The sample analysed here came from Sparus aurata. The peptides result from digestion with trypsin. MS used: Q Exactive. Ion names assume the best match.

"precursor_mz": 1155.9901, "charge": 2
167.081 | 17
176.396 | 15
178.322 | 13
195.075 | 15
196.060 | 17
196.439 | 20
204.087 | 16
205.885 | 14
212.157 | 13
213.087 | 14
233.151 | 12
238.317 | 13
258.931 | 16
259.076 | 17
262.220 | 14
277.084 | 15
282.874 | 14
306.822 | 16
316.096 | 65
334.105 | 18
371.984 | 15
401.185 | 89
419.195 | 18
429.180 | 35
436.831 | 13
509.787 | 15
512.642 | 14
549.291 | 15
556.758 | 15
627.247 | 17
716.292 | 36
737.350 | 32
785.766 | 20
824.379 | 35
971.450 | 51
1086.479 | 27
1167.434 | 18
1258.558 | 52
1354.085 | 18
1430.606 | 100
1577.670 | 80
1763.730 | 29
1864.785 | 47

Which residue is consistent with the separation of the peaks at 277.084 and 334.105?
They sit 57.021 apart, and that matches glycine (G) (residue mass 57.021).

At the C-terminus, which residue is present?
Lysine [K].

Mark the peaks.
mz,ion
213.09,b(2)-CH4SO+
259.08,b(2)-H2O+
277.08,b(2)+
316.10,b(3)-H2O+
334.11,b(3)+
419.20,int M[+15.9949]GIT
429.18,b(4)-H2O+
549.29,y(5)+
716.29,b(7)-H2O+
737.35,y(7)+
824.38,y(8)+
971.45,y(9)+
1086.48,y(10)+
1258.56,y(12)+
1430.61,y(14)+
1577.67,y(15)+
1763.73,y(17)+
1864.79,y(18)+

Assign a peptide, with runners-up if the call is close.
{"EM[+15.9949]GITDAFGDTADFSGMSSEVK": "99%"}

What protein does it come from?
Serpin peptidase inhibitor, clade A (alpha-1 antiproteinase, antitrypsin), member 1 (SERPINA4, A0A671VHN9), residues 351 to 372; the same sequence is also encoded elsewhere (other genes: 1).

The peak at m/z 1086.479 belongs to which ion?
m/z: 1086.479 | Ion: y(10)+ | Description: the last 10 residues (DFSGMSSEVK), charge 1+